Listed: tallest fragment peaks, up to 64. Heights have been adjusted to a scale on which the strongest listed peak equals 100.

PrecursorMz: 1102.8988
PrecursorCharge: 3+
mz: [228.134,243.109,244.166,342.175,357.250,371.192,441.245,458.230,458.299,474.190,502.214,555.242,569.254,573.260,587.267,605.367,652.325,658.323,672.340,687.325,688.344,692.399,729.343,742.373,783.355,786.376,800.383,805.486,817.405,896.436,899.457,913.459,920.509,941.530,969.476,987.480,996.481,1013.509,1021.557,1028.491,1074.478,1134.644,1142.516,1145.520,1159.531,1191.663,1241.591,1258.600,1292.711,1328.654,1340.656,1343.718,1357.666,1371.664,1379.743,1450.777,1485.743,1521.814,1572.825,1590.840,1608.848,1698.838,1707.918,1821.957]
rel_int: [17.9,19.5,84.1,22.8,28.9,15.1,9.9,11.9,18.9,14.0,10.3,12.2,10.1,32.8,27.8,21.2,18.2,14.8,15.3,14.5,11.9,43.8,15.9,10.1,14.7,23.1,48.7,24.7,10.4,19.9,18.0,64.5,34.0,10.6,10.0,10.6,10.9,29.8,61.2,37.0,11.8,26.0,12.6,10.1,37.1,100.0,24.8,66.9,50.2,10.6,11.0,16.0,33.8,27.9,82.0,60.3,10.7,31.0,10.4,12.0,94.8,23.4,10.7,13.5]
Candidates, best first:
1. AIADSEVNIDMVVQNVSAASTGLTDISFTLPK [0.99]
Precursor error: +1.4 ppm | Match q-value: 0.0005 | Protein: Aspartokinase (ask1, A0ABY3Z3I3) | Location: 286-317 | Species: Streptomyces rimosus | Measured neutral mass: 3305.675 Da | Order taken from the database: A1-D4, V7-N8, P31-K32
Fragment annotation: 228.134 = internal NI; 243.109 = internal QN; 244.166 = y2; 342.175 = internal VQN; 357.250 = y3; 371.192 = b4; 441.245 = internal VVQN; 458.230 = b5; 458.299 = y4; 569.254 = b6-18; 587.267 = b6; 605.367 = y5; 692.399 = y6; 783.355 = b8-17; 800.383 = b8; 805.486 = y7; 896.436 = b9-17; 913.459 = b9; 920.509 = y8; 1021.557 = y9; 1028.491 = b10; 1134.644 = y10; 1159.531 = b11; 1191.663 = y11; 1258.600 = b12; 1292.711 = y12; 1357.666 = b13; 1379.743 = y13; 1450.777 = y14; 1521.814 = y15; 1590.840 = y16-18; 1608.848 = y16; 1698.838 = b16; 1707.918 = y17; 1821.957 = y18

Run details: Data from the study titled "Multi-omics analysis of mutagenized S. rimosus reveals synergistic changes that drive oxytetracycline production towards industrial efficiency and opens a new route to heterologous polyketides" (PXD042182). Origin (species): Streptomyces rimosus subsp. rimosus. Experimental condition: material: cells. Enzymatic digestion was performed using trypsin. Tandem mass spectra were obtained on Q Exactive HF. The peak lists were processed by MaxQuant, which moves fragments of known charge to their 1+ m/z.